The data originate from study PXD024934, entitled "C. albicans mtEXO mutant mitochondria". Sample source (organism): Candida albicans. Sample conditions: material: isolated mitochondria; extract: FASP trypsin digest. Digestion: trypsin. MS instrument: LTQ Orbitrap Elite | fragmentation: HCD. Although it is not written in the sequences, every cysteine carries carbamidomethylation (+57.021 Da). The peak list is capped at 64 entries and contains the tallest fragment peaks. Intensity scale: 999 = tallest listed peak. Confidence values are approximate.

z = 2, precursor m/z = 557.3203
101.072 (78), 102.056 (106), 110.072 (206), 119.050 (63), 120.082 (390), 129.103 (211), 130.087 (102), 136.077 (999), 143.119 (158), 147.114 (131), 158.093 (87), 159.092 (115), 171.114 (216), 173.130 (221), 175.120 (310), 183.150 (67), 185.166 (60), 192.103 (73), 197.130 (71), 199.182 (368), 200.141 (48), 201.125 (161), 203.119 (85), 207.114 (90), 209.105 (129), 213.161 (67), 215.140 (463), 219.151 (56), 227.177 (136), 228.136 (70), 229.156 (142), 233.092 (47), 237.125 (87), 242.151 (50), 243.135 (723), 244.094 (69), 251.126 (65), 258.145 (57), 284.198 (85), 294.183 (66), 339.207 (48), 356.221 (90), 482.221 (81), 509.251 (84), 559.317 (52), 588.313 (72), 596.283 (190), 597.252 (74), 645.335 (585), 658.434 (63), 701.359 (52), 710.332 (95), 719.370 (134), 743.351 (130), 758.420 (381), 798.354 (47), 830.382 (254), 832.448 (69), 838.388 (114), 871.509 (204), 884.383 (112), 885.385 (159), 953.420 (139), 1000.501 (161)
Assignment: LEIIGGENLR
Confidence in the match: firm
Alternative assignments: none close
Modified residues: none | Elemental formula: C48H84N14O16 | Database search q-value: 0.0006 | From protein: Uncharacterized protein (TCB3, A0A1D8PCX0) | Location: 1019-1028 | Protein's organism: Candida albicans | Stretches of unproven order: L1-E2, G6-L9
Fragment ions: y1+ at 175.120 | y5+ at 588.313 | y6+ at 645.335 | y7+ at 758.420 | y8+ at 871.509 | b2+ at 243.135 | b3+ at 356.221 | y1-NH3+ at 158.093 | a2+ at 215.140 | int. IGG at 228.136 | int. GGE at 244.094 | Imm-E at 102.056
Likely interfering peptide: IGLSFSGGGYR [z=2] - b2+ at 171.114 | b3+ at 284.198 | y5+ at 509.251 | y6+ at 596.283 | y7+ at 743.351 | y8+ at 830.382